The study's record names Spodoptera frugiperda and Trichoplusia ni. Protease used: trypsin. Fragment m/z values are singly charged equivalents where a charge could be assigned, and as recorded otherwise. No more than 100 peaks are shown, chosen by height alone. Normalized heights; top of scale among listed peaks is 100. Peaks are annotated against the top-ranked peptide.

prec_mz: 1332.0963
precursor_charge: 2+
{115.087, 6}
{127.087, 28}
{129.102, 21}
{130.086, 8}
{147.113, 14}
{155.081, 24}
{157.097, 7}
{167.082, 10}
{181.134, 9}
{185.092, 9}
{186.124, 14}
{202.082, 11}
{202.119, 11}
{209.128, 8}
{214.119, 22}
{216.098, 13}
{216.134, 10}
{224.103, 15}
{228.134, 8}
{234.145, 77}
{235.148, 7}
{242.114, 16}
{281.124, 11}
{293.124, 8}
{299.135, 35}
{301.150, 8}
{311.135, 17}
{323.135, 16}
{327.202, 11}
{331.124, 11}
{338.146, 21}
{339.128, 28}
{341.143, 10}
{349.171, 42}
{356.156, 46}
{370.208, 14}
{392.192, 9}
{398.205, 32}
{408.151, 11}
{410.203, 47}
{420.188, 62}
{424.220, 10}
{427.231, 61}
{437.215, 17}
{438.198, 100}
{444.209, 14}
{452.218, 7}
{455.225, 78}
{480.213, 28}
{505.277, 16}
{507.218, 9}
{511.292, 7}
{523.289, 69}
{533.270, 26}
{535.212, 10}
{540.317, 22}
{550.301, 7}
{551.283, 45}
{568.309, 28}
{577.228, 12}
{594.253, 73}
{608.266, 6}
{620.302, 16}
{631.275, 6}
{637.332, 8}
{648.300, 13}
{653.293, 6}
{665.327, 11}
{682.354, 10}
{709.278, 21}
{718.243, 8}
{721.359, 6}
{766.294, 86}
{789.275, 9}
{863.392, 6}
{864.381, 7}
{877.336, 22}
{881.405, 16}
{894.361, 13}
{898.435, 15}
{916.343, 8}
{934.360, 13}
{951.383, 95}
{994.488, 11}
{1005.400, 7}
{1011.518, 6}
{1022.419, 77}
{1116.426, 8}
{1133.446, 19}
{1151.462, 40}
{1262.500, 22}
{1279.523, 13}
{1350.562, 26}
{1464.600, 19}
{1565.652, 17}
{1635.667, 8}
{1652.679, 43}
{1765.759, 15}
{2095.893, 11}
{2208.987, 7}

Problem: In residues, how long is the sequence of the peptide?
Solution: Residue count: 26.

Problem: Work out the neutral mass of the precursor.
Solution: Using (m/z − 1.00728) × 2, the mass is 2662.178 Da.

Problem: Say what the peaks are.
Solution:
| m/z | ion |
|---|---|
| 147.113 | y1 |
| 234.145 | y2 |
| 349.171 | y3 |
| 480.213 | y4 |
| 594.253 | y5 |
| 709.278 | y6 |
| 894.361 | y8 |
| 951.383 | y9 |
| 1022.419 | y10 |
| 1151.462 | y11 |
| 1279.523 | y12 |
| 1350.562 | y13 |
| 1464.600 | y14 |
| 1565.652 | y15 |
| 1652.679 | y16 |
| 1765.759 | y17 |
| 2095.893 | y20 |
| 2208.987 | y21 |
| 155.081 | b2 |
| 242.114 | b3 |
| 356.156 | b4 |
| 455.225 | b5 |
| 568.309 | b6 |
| 682.354 | b7 |
| 898.435 | b9 |
| 1011.518 | b10 |
| 129.102 | y1-H2O |
| 130.086 | y1-NH3 |
| 216.134 | y2-H2O |
| 577.228 | y5-NH3 |
| 877.336 | y8-NH3 |
| 934.360 | y9-NH3 |
| 1005.400 | y10-NH3 |
| 1133.446 | y11-H2O |
| 1262.500 | y12-NH3 |
| 1635.667 | y16-NH3 |
| 224.103 | b3-H2O |
| 338.146 | b4-H2O |
| 339.128 | b4-NH3 |
| 437.215 | b5-H2O |
| 438.198 | b5-NH3 |
| 550.301 | b6-H2O |
| 551.283 | b6-NH3 |
| 665.327 | b7-NH3 |
| 881.405 | b9-NH3 |
| 994.488 | b10-NH3 |
| 127.087 | a2 |
| 214.119 | a3 |
| 427.231 | a5 |
| 540.317 | a6 |
| 157.097 | int. PS-CO |
| 167.082 | int. PS-H2O |
| 185.092 | int. PS |
| 202.082 | int. SN |
| 216.098 | int. NT |
| 228.134 | int. IN |
| 281.124 | int. PSN-H2O |
| 299.135 | int. PSN |
| 301.150 | int. SNV |
| 327.202 | int. NVI |
| 331.124 | int. NTD |
| 398.205 | int. PSNV |
| 444.209 | int. INTD |
| 235.148 | y2 isotope |

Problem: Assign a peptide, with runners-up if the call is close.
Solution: GPSNVINTDISTNAQEAGQGDNMDSK
Est. probability: 99%

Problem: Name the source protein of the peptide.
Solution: Protein arginine N-methyltransferase (LOC118262389, A0A9R0CUD5, Spodoptera frugiperda), residues 332 to 357; it is shared, with other genes numbering 1.

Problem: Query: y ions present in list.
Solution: y1, y2, y3, y4, y5, y6, y8, y9, y10, y11, y12, y13, y14, y15, y16, y17, y20 and y21.

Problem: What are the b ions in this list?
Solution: b2, b3, b4, b5, b6, b7, b9 and b10.

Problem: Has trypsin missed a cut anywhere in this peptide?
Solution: No missed cleavages.